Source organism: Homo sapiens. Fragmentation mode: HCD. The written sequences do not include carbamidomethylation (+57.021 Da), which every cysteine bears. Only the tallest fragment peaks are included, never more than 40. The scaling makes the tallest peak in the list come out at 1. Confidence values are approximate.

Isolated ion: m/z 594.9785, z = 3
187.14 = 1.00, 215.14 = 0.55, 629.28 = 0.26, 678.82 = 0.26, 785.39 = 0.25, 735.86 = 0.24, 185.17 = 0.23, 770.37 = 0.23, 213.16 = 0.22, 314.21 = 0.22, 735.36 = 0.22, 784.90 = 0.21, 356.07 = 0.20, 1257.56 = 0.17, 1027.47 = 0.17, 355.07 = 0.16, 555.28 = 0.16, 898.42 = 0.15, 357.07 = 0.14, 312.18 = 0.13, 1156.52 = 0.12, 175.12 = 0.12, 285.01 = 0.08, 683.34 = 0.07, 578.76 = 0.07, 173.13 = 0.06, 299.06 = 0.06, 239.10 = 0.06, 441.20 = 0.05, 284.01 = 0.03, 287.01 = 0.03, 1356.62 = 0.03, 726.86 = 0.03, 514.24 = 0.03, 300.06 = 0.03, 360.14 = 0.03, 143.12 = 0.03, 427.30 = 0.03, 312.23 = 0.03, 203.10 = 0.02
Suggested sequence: TLVLVTEEQSQGWHR
Posterior probability: 99%
Mods: none
Molecular formula: C78H123N23O25
Intensity explained: 85%
Cleavages seen: 12 of 14
Labelled peaks:
187.14 = 1.00 [a2], 215.14 = 0.55 [b2], 629.28 = 0.26 [y10^2], 678.82 = 0.26 [y11^2], 785.39 = 0.25 [y13^2 13C], 735.86 = 0.24 [y12^2 13C], 185.17 = 0.23 [LV-CO internal], 770.37 = 0.23 [y6], 213.16 = 0.22 [LV internal], 314.21 = 0.22 [b3], 735.36 = 0.22 [y12^2], 784.90 = 0.21 [y13^2], 356.07 = 0.20 [?], 1257.56 = 0.17 [y10], 1027.47 = 0.17 [y8], 355.07 = 0.16 [?], 555.28 = 0.16 [y4], 898.42 = 0.15 [y7], 357.07 = 0.14 [?], 312.18 = 0.13 [y2], 1156.52 = 0.12 [y9], 175.12 = 0.12 [y1], 285.01 = 0.08 [?], 683.34 = 0.07 [y5], 578.76 = 0.07 [y9^2], 173.13 = 0.06 [?], 299.06 = 0.06 [?], 239.10 = 0.06 [?], 441.20 = 0.05 [y7-NH3^2], 284.01 = 0.03 [?], 287.01 = 0.03 [?], 1356.62 = 0.03 [y11], 726.86 = 0.03 [y12-NH3^2], 514.24 = 0.03 [y8^2], 300.06 = 0.03 [?], 360.14 = 0.03 [TEE internal], 143.12 = 0.03 [?], 427.30 = 0.03 [b4], 312.23 = 0.03 [VLV internal], 203.10 = 0.02 [?]